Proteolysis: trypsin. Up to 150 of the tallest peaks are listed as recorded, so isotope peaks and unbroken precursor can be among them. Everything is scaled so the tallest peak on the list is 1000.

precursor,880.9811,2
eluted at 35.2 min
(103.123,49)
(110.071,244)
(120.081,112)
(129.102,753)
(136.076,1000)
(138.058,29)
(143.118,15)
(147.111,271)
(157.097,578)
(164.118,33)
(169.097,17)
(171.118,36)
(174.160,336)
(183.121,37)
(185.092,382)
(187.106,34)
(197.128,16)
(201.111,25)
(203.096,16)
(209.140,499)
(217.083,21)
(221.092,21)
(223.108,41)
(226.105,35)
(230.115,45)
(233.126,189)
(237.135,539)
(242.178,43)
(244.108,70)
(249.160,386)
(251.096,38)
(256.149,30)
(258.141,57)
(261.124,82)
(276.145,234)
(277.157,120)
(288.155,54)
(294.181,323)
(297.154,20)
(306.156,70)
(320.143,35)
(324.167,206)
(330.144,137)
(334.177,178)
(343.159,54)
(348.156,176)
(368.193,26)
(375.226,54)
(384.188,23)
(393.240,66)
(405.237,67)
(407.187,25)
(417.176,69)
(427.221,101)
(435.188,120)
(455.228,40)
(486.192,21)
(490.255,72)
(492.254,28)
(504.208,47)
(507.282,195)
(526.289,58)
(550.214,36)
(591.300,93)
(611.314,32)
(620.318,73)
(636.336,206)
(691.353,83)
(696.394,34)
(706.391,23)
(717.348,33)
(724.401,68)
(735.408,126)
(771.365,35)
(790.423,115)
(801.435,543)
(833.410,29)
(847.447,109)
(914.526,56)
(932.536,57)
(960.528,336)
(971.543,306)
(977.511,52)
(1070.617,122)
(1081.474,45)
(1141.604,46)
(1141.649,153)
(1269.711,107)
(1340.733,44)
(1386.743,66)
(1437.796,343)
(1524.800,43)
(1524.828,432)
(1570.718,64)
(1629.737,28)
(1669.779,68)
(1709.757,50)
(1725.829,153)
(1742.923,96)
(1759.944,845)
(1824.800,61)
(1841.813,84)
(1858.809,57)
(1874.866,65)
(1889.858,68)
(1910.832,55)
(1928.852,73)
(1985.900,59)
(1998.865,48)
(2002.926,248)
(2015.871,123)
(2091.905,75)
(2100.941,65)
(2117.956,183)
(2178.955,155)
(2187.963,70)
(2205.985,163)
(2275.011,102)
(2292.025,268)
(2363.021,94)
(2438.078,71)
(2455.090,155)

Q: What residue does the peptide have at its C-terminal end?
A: Lysine, K.

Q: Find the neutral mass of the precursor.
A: 1759.948 Da; that is (m/z − 1.00728) times 2.

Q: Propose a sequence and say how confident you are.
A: HVSPAGAAVGLPLTDVEK (0.99)

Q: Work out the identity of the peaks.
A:
y1-H2O	129.102
y7	801.435
b2	237.135
a2	209.140
y16	1524.828
y15	1437.796
b11	960.528
y9	971.543
y1	147.111
imm H	110.071
b3	324.167
y11	1141.649
y10	1070.617
b9	790.423
b10	847.447
y13	1269.711
int. PLTD	427.221
y5	591.300
b8	691.353
b7	620.318
y4	490.255
b3-H2O	306.156
b15	1386.743
int. PLTDV	526.289
a11	932.536
y8	914.526
y3	375.226
y14	1340.733
b5	492.254
int. PAGAA	368.193
int. PAGA	297.154

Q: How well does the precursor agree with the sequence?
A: Error +0.5 ppm vs. calculated m/z 880.9807.

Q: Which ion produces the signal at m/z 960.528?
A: m/z 960.528 is assigned as b11, that is, the first 11 residues (HVSPAGAAVGL), charge 1+.

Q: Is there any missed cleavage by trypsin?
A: The peptide contains none.